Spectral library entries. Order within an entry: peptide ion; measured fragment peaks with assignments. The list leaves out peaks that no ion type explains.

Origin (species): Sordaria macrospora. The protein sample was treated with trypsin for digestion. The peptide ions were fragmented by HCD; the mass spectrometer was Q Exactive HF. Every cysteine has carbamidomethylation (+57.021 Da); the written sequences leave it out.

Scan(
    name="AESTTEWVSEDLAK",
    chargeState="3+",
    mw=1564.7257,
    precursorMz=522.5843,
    m_z=[159.092, 662.337, 332.111, 173.093, 218.150, 201.087, 761.401, 129.103, 201.123, 147.113, 446.259, 217.083, 130.087, 331.234, 189.088, 229.119],
    h=[100, 90, 45, 36, 31, 29, 28, 28, 28, 24, 11, 11, 10, 9, 9, 9],
    label=["immonium W", "y6", "SED internal", "a2", "y2", "b2", "y7", "y1-H2O", "y2-NH3", "y1", "y4", "ES internal", "y1-NH3", "y3", "ST internal", "DL internal"]
)
Estimated probability: 99%

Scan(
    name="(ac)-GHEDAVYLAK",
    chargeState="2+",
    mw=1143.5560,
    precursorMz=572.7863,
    m_z=[651.275, 86.097, 110.072, 129.103, 552.206, 147.113, 84.082, 237.099, 218.150, 136.076, 130.087, 481.170, 814.341, 366.140, 331.235, 209.105, 171.113, 201.123, 908.480, 494.300, 102.056, 143.118, 200.140, 415.185, 187.072, 84.045, 159.076, 623.284, 779.426, 338.147, 449.201],
    h=[100, 97, 96, 80, 80, 77, 69, 63, 63, 52, 49, 44, 30, 23, 23, 21, 15, 15, 12, 9, 9, 9, 8, 8, 8, 7, 7, 7, 6, 5, 5],
    label=["b6", "immonium L/I", "immonium H", "y1-H2O", "b5", "y1", "immonium K-NH3", "b2", "y2", "immonium Y", "y1-NH3", "b4", "b7", "b3", "y3", "a2", "AV internal", "y2-NH3", "y8", "y4", "immonium E", "AV-CO internal", "y2-H2O", "EDAV internal", "DA internal", "immonium E-H2O", "DA-CO internal", "a6", "y7", "a3", "DAVY internal"]
)
Estimated probability: 99%

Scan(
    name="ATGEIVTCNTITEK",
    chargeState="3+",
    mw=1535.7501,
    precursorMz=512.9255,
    m_z=[377.202, 147.113, 133.043, 129.103, 145.097, 130.087, 288.121, 258.146, 173.092, 300.155, 705.382, 359.156, 490.282, 865.404, 591.325, 966.452],
    h=[100, 88, 85, 84, 59, 56, 52, 47, 32, 31, 30, 28, 26, 23, 20, 18],
    label=["y3", "y1", "immonium C(cam)", "y1-H2O", "a2", "y1-NH3", "TGE internal", "y2-H2O", "b2", "GEI internal", "y6", "b4", "y4", "y7", "y5", "y8"]
)
Estimated probability: 99%

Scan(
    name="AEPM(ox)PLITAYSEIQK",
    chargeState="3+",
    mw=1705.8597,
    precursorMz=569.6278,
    m_z=[245.096, 136.076, 173.092, 767.394, 604.331, 455.231, 201.088, 939.474, 838.423, 258.145, 211.145, 388.256, 275.172, 183.150, 445.174, 257.161, 655.308, 362.135, 380.146, 324.226, 129.103, 330.167, 242.151, 542.228],
    h=[100, 85, 72, 54, 50, 48, 30, 27, 27, 24, 21, 20, 12, 11, 11, 10, 9, 9, 8, 7, 7, 6, 6, 6],
    label=["PM(ox) internal", "immonium Y", "a2", "y6", "y5", "PM(ox)PL internal", "b2", "y8", "y7", "y2-NH3", "PL internal", "y3", "y2", "PL-CO internal", "b4", "y2-H2O", "b6", "YSE-H2O internal", "YSE internal", "PLI internal", "y1-H2O", "SEI internal", "IQ internal", "b5"]
)
Estimated probability: 99%

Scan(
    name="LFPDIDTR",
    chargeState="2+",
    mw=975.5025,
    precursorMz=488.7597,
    m_z=[276.167, 86.097, 120.081, 233.165, 70.066, 716.358, 504.278, 619.304, 213.087, 441.199, 185.092, 175.119, 391.194, 261.160, 358.681, 158.093, 217.082],
    h=[100, 76, 72, 61, 51, 45, 27, 26, 22, 18, 12, 9, 8, 4, 3, 3, 2],
    label=["y2", "immonium L/I", "immonium F", "a2", "immonium P", "y6", "y4", "y5", "PD internal", "PDID internal", "PD-CO internal", "y1", "y3", "b2", "y6²⁺", "y1-NH3", "DT internal"]
)
Estimated probability: 99%

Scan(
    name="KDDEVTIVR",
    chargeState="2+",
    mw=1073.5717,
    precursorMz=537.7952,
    m_z=[84.082, 946.486, 831.459, 175.120, 86.097, 587.387, 488.321, 716.434, 226.119, 244.129, 227.103, 101.108, 158.094, 342.128, 359.158, 257.162, 471.172],
    h=[100, 32, 19, 17, 17, 14, 13, 11, 6, 4, 3, 3, 3, 2, 2, 2, 2],
    label=["immonium K-NH3", "y8", "y7", "y1", "immonium L/I", "y5", "y4", "y6", "b2-H2O", "b2", "b2-NH3", "a1", "y1-NH3", "b3-NH3", "b3", "y2-NH3", "b4-NH3"]
)
Estimated probability: 99%